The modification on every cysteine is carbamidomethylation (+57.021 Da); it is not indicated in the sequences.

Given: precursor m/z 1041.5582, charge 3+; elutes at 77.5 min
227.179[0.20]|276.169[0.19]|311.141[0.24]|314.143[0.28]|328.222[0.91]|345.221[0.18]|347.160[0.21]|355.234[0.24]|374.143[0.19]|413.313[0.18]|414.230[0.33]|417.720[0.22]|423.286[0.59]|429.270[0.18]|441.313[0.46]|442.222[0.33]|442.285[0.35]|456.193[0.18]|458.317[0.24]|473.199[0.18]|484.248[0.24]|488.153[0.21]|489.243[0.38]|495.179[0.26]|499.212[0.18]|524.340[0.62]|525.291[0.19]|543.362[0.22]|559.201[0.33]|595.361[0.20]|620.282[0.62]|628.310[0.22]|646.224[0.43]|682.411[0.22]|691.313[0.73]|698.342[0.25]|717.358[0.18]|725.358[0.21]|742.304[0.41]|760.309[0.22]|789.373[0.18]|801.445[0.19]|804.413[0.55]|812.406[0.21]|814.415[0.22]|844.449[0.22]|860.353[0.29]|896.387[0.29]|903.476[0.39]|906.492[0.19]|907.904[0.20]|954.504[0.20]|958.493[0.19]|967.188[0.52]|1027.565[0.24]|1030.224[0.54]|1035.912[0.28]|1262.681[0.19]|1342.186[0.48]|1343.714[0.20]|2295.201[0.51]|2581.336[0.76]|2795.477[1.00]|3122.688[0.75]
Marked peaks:
345.221	y3
458.317	y4
595.361	y5
2295.201	y20
1262.681	y22++
2581.336	y23
2795.477	y25
227.179	b2
328.222	b3
441.313	b4
524.340	b5-H2O
682.411	b7-H2O
413.313	a4
1035.912	precursor-NH3+++
3122.688	precursor
314.143	internal QNA
355.234	internal LLQ
429.270	internal ITIT
473.199	internal TQDQ
484.248	internal QIQN
Possible identities:
1. IITITGTQDQIQNAQYLLQNSALHLLGR (confidence 90%)
Monoisotopic mass: 3121.6884 Da; Mass error: -11.4 ppm; Share of listed intensity explained: 37%; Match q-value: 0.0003; Measured neutral mass: 3121.653 Da

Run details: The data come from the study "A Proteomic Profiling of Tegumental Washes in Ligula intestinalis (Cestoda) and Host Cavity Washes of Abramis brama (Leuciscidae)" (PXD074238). Sample conditions: extract: PBS wash with protease inhibitors. The proteins underwent trypsin digestion. The measurements were made on timsTOF Pro.